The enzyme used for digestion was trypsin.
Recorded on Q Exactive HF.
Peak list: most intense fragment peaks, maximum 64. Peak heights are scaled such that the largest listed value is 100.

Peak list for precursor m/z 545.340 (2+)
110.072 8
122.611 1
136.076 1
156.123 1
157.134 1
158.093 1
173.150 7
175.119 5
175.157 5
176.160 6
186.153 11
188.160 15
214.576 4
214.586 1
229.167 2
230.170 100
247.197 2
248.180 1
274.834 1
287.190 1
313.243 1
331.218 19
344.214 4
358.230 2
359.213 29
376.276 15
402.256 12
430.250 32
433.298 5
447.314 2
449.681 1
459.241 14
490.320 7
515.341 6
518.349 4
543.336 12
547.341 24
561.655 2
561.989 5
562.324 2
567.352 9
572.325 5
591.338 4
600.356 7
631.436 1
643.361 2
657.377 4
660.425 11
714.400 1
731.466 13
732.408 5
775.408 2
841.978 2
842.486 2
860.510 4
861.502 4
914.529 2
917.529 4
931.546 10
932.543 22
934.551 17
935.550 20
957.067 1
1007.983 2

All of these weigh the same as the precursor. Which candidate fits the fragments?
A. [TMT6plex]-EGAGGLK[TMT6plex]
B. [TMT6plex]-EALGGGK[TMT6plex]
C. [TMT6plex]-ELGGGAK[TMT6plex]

Which one? B, [TMT6plex]-EALGGGK[TMT6plex]. The b and y ions that match come to 4 for A, 12 for B and 6 for C.

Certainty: 99%
Interpreted peaks: 230.170 [whole tag]; 331.218 [a1]; 359.213 [b1]; 376.276 [y1]; 402.256 [a2]; 430.250 [b2]; 433.298 [y2]; 490.320 [y3]; 515.341 [a3]; 543.336 [b3]; 547.341 [y4]; 600.356 [b4]; 657.377 [b5]; 660.425 [y5]; 714.400 [b6]; 731.466 [y6]